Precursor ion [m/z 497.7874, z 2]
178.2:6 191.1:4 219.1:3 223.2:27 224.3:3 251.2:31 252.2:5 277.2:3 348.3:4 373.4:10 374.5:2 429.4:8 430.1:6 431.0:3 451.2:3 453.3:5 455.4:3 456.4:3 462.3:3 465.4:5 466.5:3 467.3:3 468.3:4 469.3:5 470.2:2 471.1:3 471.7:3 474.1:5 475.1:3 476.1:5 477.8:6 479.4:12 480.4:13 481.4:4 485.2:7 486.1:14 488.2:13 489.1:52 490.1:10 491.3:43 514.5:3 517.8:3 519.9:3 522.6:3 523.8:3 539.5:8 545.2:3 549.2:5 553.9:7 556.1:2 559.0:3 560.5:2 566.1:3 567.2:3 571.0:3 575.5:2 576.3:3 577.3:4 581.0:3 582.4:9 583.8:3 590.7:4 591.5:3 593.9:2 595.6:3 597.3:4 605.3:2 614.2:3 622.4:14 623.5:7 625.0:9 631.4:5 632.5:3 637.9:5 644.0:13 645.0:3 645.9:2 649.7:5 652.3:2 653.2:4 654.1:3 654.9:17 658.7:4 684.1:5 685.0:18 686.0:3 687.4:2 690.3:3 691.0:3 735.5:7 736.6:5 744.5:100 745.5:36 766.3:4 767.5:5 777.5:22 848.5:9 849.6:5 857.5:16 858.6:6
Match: HIGAQDLLK (99%)
Calculated monoisotopic mass: 993.5607 Da | Intensity explained: 41% | Bond coverage: 6 of 8 | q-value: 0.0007 | Observed mass: 993.560 Da
Labelled peaks: a2 (223.2) | b2 (251.2) | y3 (373.4) | y3 isotope (374.5) | precursor-H2O++ (489.1) | b6-NH3 (605.3) | b6 (622.4) | b6 isotope (623.5) | y6 (687.4) | b7 (735.5) | y7 (744.5) | y7 isotope (745.5) | b8 (848.5) | b8 isotope (849.6) | y8 (857.5) | y8 isotope (858.6)

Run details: In terms of species, the sample is from Magallana gigas. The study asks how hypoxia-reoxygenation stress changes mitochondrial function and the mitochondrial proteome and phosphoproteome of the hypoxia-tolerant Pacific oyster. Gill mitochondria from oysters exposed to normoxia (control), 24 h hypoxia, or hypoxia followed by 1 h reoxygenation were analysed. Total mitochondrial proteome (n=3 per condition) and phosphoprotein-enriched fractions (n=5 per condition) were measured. Sample details: material: gill mitochondria; extract: phosphoprotein-enriched mitochondrial proteins. Protease for the digest: trypsin. Low-resolution MS/MS; allow 0.5 m/z on fragment masses.